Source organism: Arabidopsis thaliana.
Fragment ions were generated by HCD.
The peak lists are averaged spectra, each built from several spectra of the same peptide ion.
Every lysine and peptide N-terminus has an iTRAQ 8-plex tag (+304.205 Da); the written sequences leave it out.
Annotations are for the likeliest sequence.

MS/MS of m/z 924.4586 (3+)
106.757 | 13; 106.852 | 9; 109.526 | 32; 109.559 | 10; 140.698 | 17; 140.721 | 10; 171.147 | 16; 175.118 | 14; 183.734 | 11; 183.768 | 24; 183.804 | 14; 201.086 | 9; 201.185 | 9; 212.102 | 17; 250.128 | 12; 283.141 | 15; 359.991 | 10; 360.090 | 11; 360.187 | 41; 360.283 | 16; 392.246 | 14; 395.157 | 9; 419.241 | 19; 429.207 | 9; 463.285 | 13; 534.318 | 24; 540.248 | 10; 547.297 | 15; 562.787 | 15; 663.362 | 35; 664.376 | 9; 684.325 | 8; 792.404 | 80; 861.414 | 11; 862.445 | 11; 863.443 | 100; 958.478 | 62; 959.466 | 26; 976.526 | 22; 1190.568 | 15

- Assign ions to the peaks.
  y1 +R: 175.12
y3 +PF: 419.24
y4 +Q: 547.30
y7 +NAE: 861.41
y8 +P: 958.48
y10 +TM: 1190.57
b1 +S: 392.25
b2 +A: 463.29
b3 +A: 534.32
b4 +E: 663.36
b5 +E: 792.40
b6 +A: 863.44
b7 +L: 976.53
int(AE): 201.09
int(PN): 212.10
int(PNA): 283.14
int(PNAEQ): 540.25
b4 M+1: 664.38
y8 M+1: 959.47

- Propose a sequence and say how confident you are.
  SAAEEALQSFSGVTMPNAEQPFR - 99%

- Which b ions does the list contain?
  b1, b2, b3, b4, b5, b6 and b7.

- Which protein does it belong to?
  Polyadenylate-binding protein RBP47A (RBP47A, F4I3B3), residues 171 to 193.